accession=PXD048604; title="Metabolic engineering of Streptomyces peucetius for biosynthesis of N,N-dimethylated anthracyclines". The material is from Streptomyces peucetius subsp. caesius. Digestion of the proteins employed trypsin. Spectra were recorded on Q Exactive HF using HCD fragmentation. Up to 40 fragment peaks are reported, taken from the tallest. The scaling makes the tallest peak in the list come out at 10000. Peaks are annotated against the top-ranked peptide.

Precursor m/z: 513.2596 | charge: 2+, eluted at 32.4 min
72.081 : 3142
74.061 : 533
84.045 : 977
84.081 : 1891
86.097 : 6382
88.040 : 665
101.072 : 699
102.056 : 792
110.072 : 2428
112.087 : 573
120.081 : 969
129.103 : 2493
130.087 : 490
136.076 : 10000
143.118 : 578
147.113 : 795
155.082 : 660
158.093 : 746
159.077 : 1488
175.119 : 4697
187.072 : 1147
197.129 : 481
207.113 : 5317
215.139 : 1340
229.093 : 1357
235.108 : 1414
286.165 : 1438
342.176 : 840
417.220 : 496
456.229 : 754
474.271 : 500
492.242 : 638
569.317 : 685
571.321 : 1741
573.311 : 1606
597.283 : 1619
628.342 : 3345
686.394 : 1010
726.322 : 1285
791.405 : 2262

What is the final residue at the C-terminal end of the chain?
The residue is arginine (R).

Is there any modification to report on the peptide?
No modifications to list.

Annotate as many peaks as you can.
175.119 y_1+ +R, 474.271 y_4+ +ALD, 571.321 y_5+ +P, 286.165 y_5++, 628.342 y_6+ +G, 791.405 y_7+ +Y, 235.108 b_2+ +AY, 158.093 y_1-NH3+, 207.113 a_2+, 155.082 internal-GP, 86.097 L/I immonium, 88.040 D immonium, 112.087 R-NH3 immonium, 136.076 Y immonium

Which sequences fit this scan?
AYYGPALDR
Estimated probability: 0.99

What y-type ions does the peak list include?
y1, y4, y5, y6 and y7.

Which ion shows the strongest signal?
The ion Y immonium accounts for m/z 136.076: the immonium ion of tyrosine.

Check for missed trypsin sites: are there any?
Missed cleavages: none.